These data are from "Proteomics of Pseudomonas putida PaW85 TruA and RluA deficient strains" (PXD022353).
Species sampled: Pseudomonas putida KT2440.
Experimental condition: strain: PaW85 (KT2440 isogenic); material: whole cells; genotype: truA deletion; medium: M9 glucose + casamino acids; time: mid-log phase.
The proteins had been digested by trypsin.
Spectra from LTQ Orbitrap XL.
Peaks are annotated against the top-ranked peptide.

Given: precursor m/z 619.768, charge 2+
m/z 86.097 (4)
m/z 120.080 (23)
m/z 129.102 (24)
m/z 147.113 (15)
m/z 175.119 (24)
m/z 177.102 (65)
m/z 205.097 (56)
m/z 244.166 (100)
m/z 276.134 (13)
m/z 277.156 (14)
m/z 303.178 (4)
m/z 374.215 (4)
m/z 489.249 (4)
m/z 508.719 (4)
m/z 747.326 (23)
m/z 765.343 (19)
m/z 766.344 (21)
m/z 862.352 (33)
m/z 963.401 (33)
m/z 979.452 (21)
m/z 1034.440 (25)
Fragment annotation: 175.119 -> y1, 303.178 -> y2, 374.215 -> y3, 747.326 -> y6, 862.352 -> y7, 963.401 -> y8, 1034.440 -> y9, 205.097 -> b2, 276.134 -> b3, 508.719 -> y9-H2O++, 177.102 -> a2, 120.080 -> Imm-F
Suggested sequence: GFATDEEDAQR
Estimated confidence: 99%
Calculated monoisotopic mass: 1237.5211 Da
Matched intensity: 58%
Cleavages seen: 7 of 10
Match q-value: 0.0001
Protein match: Exodeoxyribonuclease III / apurinic/apyrimidinic endodeoxyribonuclease VI (xthA, Q88IV9)
Residues: 79-89
Species: Pseudomonas putida
Neutral mass: 1237.521 Da
Order not fixed by the main ion series: G1-F2, E6-D8